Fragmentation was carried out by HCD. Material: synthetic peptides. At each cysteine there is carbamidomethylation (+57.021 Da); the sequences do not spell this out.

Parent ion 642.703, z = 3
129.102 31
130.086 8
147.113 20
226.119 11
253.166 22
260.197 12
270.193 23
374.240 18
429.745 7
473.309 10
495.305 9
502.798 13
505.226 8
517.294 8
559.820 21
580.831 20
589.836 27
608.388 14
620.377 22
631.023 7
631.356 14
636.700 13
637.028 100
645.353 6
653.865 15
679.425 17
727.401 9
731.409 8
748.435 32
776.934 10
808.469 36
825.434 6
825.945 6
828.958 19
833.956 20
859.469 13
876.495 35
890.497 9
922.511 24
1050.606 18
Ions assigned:
- y1-H2O, 129.102
- y1-NH3, 130.086
- y1, 147.113
- int. PQ, 226.119
- b2-NH3, 253.166
- y2, 260.197
- b2, 270.193
- y3, 374.240
- y4, 473.309
- b4, 495.305
- y8^2, 502.798
- b9-NH3^2, 517.294
- y9^2, 559.820
- b10-H2O^2, 580.831
- b10^2, 589.836
- b5, 608.388
- y5, 620.377
- precursor-H2O^3, 636.700
- precursor-NH3^3, 637.028
- b11-NH3^2, 645.353
- b11^2, 653.865
- b6, 679.425
- b12^2, 727.401
- y6-NH3, 731.409
- y6, 748.435
- b13^2, 776.934
- b7, 808.469
- b14-NH3^2, 825.434
- y14^2, 828.958
- b14^2, 833.956
- y7-NH3, 859.469
- y7, 876.495
- b15^2, 890.497
- b8, 922.511
- b9, 1050.606
Putative IDs: {"LRPQLAENKQQFVNLK": "confident, 99%"}
Formula: C86H144N26O24
Cleavages seen: 13 of 15
Residues the ladder does not order: L1-R2, P3-Q4